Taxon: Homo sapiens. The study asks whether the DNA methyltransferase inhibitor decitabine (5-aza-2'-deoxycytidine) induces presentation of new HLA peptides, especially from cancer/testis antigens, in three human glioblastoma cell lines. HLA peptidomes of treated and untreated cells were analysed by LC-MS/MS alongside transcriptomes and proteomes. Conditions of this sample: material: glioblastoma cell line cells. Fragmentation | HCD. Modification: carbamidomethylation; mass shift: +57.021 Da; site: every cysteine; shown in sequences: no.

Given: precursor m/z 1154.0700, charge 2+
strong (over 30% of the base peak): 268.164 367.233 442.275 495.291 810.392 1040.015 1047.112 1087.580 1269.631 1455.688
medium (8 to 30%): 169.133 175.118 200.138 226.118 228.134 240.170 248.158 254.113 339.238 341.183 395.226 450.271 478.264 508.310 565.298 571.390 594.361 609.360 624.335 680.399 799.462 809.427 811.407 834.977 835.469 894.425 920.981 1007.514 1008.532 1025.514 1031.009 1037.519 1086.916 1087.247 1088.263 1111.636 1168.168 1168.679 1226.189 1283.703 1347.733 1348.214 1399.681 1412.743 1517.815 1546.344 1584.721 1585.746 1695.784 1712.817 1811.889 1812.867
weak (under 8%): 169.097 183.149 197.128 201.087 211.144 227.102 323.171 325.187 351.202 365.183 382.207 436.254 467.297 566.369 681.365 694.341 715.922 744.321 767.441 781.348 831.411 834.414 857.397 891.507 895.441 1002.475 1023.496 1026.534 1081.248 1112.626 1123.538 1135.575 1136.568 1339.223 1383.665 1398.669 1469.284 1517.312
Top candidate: NLPGLVQEGEPFSEEATLFTK as its M+1 isotope - 85%
PTMs: none
Molecular formula: C104H160N24O35
Explained intensity: 44%
Bond coverage: 16 of 20
Source protein: Staphylococcal nuclease domain-containing protein 1 (SND1, Q7KZF4)
Taxon: Homo sapiens
Measured neutral mass: 2306.125 Da (M+1 peak)
Order not fixed by the main ion series: N1-L2, P11-F12, S13-E14, T20-K21
Fragment annotation:
y2 248.158
y3 395.226
y4 508.310
y5 609.360
y6 680.399
y7 809.427
y9 1025.514
y11 1269.631
y12 1398.669
y13 1455.688
y14 1584.721
y15 1712.817
y16 1811.889
y19++ 1040.015
b2 228.134
b3 325.187
b4 382.207
b5 495.291
b6 594.361
b10 1037.519
y9-H2O 1007.514
y15-NH3 1695.784
y19-H2O++ 1031.009
b4-NH3 365.183
b5-NH3 478.264
a2 200.138
a5 467.297
int(LPG) 268.164
int(PGLV) 367.233
int(PGLVQE) 624.335
y12 isotope 1399.681